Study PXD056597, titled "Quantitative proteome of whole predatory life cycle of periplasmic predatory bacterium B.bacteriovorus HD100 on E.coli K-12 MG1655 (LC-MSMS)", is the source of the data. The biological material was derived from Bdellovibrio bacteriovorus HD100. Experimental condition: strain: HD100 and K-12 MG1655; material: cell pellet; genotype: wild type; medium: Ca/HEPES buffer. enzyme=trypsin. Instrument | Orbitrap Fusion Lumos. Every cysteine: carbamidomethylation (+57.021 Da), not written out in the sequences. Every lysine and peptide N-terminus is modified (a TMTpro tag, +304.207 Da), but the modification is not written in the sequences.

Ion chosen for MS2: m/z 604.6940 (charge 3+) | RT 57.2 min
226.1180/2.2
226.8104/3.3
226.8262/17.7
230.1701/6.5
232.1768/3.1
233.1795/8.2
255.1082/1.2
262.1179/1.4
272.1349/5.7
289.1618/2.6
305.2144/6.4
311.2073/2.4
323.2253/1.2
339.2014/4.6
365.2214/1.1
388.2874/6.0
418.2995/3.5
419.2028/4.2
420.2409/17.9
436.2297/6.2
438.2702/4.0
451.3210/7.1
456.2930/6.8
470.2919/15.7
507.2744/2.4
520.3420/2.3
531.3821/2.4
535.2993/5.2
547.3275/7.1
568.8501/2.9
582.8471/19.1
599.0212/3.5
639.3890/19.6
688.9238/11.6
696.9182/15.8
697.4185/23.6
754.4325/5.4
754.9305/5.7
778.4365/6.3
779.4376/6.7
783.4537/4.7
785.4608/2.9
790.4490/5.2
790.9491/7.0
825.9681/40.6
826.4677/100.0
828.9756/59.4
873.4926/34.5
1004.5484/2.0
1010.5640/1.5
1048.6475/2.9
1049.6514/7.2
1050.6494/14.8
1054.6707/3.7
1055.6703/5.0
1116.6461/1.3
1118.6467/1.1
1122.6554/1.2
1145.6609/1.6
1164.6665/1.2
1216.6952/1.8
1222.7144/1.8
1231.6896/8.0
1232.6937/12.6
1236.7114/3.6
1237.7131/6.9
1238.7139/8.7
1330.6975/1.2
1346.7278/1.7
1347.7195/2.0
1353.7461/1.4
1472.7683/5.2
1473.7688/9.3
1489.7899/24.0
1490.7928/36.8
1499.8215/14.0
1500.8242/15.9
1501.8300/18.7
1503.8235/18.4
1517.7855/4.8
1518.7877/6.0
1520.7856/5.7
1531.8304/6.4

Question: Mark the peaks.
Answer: 289.1618 y2; 436.2297 y3; 535.2993 y4; 873.4926 y8; 696.9182 y10++; 420.2409 b1; 507.2744 b2; 470.2919 b3++; 547.3275 b5++; 582.8471 b6++; 639.3890 b7++; 688.9238 b8++; 272.1349 y2-NH3; 419.2028 y3-NH3; 599.0212 parent-NH3+++; 226.1180 PGA internal; 339.2014 PGAL internal; 438.2702 PGALV internal; 305.2144 whole tag; 697.4185 y10++ 13C

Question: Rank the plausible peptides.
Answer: DSKPGALVFNR 0.99

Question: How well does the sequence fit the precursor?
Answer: We calculate m/z 604.6923, so the error is +2.8 ppm.

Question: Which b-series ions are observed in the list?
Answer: b1, b2, b3, b5, b6, b7 and b8.